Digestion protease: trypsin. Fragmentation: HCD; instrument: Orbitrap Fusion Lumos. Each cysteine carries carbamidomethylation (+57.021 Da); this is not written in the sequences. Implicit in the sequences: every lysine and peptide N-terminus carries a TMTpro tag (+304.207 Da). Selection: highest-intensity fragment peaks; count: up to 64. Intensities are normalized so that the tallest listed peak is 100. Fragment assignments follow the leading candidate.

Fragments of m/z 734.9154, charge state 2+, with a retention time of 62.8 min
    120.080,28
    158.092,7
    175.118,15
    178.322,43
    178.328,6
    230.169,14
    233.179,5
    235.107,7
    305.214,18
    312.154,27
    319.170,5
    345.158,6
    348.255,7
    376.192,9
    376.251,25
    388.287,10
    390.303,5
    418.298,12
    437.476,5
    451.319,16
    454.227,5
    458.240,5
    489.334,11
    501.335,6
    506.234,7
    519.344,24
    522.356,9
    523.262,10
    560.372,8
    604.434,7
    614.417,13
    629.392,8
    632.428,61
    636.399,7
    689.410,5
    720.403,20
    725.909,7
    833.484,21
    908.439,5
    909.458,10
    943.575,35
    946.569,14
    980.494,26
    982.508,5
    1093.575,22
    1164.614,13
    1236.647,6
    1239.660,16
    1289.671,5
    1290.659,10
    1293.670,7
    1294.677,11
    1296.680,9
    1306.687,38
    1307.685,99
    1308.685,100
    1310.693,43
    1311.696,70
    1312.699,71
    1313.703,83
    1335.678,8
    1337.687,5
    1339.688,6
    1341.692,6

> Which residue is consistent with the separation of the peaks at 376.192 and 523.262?
Gap: 147.070 | Match: phenylalanine (F) | Residue mass: 147.068

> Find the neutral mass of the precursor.
Computed: 1467.816 Da. Method: (m/z − 1.00728) × 2.

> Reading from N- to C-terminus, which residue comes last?
The residue is arginine (R).

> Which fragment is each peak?
  120.080 F immonium
  980.494 y9
  376.251 b1
  1093.575 y10
  833.484 b5
  720.403 b4
  305.214 whole tag
  175.118 y1
  946.569 b6
  489.334 b2
  523.262 y5
  909.458 y8
  376.192 y4
  560.372 b3
  348.255 a1
  725.909 parent-H2O++
  506.234 y5-NH3
  158.092 y1-NH3
  345.158 internal IAC
  319.170 y3
  458.240 internal IACL

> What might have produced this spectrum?
AIACLLFGGSR
Chance of being right: 99%

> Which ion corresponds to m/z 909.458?
m/z 909.458 is y8: the last 8 residues (CLLFGGSR), charge 1+.